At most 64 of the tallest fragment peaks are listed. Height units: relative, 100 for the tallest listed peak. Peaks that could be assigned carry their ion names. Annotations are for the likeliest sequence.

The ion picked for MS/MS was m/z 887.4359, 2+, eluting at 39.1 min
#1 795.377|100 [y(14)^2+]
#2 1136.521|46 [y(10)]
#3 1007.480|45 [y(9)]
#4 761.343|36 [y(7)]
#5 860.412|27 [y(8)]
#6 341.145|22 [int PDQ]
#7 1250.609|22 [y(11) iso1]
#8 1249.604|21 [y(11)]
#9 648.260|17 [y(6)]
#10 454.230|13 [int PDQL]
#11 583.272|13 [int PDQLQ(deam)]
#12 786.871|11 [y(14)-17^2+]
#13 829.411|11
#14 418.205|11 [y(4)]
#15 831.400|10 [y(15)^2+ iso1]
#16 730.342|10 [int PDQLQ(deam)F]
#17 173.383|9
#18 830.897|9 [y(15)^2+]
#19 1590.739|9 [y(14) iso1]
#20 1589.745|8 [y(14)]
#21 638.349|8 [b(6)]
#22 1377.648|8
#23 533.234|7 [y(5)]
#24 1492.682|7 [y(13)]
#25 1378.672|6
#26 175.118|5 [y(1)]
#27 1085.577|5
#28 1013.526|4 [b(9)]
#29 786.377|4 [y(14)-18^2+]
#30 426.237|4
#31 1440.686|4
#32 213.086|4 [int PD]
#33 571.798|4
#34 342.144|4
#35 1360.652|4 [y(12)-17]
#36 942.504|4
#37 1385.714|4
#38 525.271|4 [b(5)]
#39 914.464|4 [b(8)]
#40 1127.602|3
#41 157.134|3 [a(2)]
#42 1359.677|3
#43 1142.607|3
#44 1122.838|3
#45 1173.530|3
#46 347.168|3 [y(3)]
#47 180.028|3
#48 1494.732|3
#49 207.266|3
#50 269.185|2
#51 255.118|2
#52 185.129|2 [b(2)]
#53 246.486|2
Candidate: LAPDQLQ(deam)FVIDDAGDR
Conf.: firm, 99%
PTMs: deamidation on Q7; Molecular formula: C77H120N20O28; Cleavages seen: 13 of 15; Source protein: Long-chain-fatty-acid--CoA ligase (FEAC_23600, A0A0D8FRX7); Protein positions: 99-114; Observed mass: 1772.857 Da; Residues the ladder does not order: D4-Q5, G14-D15

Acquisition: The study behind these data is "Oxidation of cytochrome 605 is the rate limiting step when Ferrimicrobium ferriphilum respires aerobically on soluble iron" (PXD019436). Taxon: Ferrimicrobium acidiphilum DSM 19497. Sample conditions: strain: DSM 19497; material: cells. enzyme=trypsin. MS2 spectra: HCD, acquired on Orbitrap Fusion.